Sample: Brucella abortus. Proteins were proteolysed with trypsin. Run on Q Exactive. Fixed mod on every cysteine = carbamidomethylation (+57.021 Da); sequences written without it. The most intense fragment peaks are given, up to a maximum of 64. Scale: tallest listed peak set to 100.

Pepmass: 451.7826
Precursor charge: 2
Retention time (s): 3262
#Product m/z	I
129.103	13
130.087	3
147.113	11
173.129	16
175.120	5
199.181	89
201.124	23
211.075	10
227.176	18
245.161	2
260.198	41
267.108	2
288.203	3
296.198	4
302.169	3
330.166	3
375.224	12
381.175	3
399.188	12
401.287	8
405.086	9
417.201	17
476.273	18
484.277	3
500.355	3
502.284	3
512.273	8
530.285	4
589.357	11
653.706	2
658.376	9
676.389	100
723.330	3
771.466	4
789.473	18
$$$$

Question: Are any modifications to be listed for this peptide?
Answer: Negative.

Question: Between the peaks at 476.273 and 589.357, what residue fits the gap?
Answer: Measured gap 113.084 versus residue mass 113.084: a match to leucine or isoleucine (L/I).

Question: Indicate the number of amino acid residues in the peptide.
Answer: Length: 8 residues.

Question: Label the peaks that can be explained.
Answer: 147.113 -> y1+; 260.198 -> y2+; 375.224 -> y3+; 476.273 -> y4+; 589.357 -> y5+; 676.389 -> y6+; 789.473 -> y7+; 227.176 -> b2+; 129.103 -> y1-H2O+; 130.087 -> y1-NH3+; 658.376 -> y6-H2O+; 771.466 -> y7-H2O+; 296.198 -> b3-H2O+; 199.181 -> a2+; 173.129 -> internal-LS-CO; 201.124 -> internal-LS; 302.169 -> internal-SLT; 330.166 -> internal-LTD; 417.201 -> internal-SLTD

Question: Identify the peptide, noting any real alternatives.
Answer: LLSLTDLK (99%)

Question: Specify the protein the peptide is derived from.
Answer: ABC transporter, ATP-binding protein (BruAb1_0218, Q57FF7), residues 245 to 252.